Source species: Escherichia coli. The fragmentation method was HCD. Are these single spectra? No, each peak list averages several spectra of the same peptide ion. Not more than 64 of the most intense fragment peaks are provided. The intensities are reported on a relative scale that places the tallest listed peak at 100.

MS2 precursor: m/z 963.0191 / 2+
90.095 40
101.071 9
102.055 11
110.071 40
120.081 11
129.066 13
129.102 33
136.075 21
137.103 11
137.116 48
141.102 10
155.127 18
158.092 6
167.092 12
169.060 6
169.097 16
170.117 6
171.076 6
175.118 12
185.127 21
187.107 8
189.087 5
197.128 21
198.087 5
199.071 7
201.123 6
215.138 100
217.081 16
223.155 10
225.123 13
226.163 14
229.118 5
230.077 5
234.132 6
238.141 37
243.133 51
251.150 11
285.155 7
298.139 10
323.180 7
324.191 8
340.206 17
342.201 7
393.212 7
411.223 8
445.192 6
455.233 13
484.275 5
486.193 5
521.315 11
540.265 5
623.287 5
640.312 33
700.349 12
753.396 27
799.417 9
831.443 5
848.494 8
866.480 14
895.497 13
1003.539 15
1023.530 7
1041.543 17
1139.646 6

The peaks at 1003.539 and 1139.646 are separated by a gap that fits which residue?
Subtraction gives 136.107, which matches the residue mass of lysine (K) with a heavy SILAC label (136.109).

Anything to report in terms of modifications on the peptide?
Yes, specifically a heavy SILAC label on K8 and a heavy SILAC label on K17.

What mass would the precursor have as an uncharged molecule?
Computed: 1924.024 Da. Method: (m/z − 1.00728) × 2.

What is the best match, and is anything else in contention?
EIVSELDK[+8.0142]HIIGQDNAK[+8.0142]
Probability correct: 0.99
Close rivals: none close

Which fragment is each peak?
101.071 imm Q
102.055 a1
110.071 imm H
137.116 y1-18
155.127 y1
169.097 internal VS-18
187.107 internal VS
189.087 internal SE-28
199.071 internal SE-18
201.123 internal LD-28
215.138 a2
217.081 internal SE
223.155 internal HI-28
225.123 b2-18
226.163 y2
229.118 internal LD
230.077 internal DN
243.133 b2
251.150 internal HI
323.180 y3-17
324.191 b3-18
340.206 y3
342.201 b3
411.223 b4-18
445.192 internal SELD
455.233 y4
540.265 b5-18
623.287 y6-17
640.312 y6
753.396 y7
866.480 y8
1003.539 y9
1041.543 b9-18
1139.646 y10

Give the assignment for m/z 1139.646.
That peak, m/z 1139.646, is y10: the last 10 residues (KHIIGQDNAK), charge 1+.

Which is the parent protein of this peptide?
ATP-dependent protease ATPase subunit HslU (hslU, P0A6H5), residues 8 to 24.

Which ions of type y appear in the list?
y1, y2, y3, y4, y6, y7, y8, y9 and y10.

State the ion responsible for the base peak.
m/z 215.138 corresponds to a2, i.e. the first 2 residues (EI), charge 1+, minus CO.